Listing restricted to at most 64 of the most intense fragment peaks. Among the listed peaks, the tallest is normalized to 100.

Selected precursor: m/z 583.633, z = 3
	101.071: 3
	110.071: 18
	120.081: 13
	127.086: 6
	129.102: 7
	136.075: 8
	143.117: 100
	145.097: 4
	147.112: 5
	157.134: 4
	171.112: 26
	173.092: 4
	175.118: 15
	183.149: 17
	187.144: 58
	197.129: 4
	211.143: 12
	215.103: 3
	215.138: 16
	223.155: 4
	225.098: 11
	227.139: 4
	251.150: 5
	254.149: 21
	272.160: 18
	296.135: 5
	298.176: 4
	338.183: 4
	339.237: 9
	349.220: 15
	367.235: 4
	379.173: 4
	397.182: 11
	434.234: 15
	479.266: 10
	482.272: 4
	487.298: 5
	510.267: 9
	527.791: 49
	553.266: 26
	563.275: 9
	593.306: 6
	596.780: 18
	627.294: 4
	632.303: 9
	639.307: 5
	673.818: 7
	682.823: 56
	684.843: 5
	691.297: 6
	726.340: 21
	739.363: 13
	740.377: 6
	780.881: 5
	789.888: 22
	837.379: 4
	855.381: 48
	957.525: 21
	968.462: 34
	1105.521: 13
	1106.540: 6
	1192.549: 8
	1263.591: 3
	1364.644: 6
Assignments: y1 +R 175.118, y4 +SAT 434.234, y5 +E 563.275, y6 +Y 726.340, y7 +E 855.381, y8 +I 968.462, y9 +H 1105.521, y9++ 553.266, y10 +S 1192.549, y10++ 596.780, y11 +A 1263.591, y11++ 632.303, y12 +T 1364.644, y12++ 682.823, y13++ +I 739.363, y14++ +T 789.888, b2 +GI 171.112, b3 +T 272.160, y12-H2O++ 673.818, y14-H2O++ 780.881, b3-H2O 254.149, b4-H2O 367.235, a2 143.117, TA-CO internal 145.097, TA internal 173.092, IT-CO internal 187.144, IT-H2O internal 197.129, IT internal 215.138, HI-CO internal 223.155, SH internal 225.098, HI internal 251.150, ASH internal 296.135, SHI internal 338.183, TASH internal 397.182, H immonium 110.071, Y immonium 136.075
Proposed peptides:
1. GITITASHIEYESATR | 0.99
PTMs: none; Elemental formula: C75H121N21O27; Monoisotopic mass: 1747.8741 Da; Explained intensity: 73%; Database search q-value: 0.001; Species: Dictyostelium discoideum; Precursor neutral mass: 1747.877 Da; Residues the ladder does not order: G1-I2, S13-T15

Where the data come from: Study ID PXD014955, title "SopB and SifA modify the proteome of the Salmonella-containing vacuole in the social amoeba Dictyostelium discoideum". Species in the dataset: Dictyostelium discoideum and Salmonella enterica subsp. enterica serovar Typhimurium str. 14028S. The study asks how the Salmonella Typhimurium effectors SopB and SifA remodel the Salmonella-containing vacuole in the amoeba Dictyostelium discoideum. Fractions enriched in the vacuoles were isolated from amoebae infected with wild-type, sopB or sifA bacteria and analysed by gel-fractionated shotgun proteomics. The sample: fraction: gel slice 6. The protease used was trypsin. Instrument and fragmentation method: Q Exactive, HCD.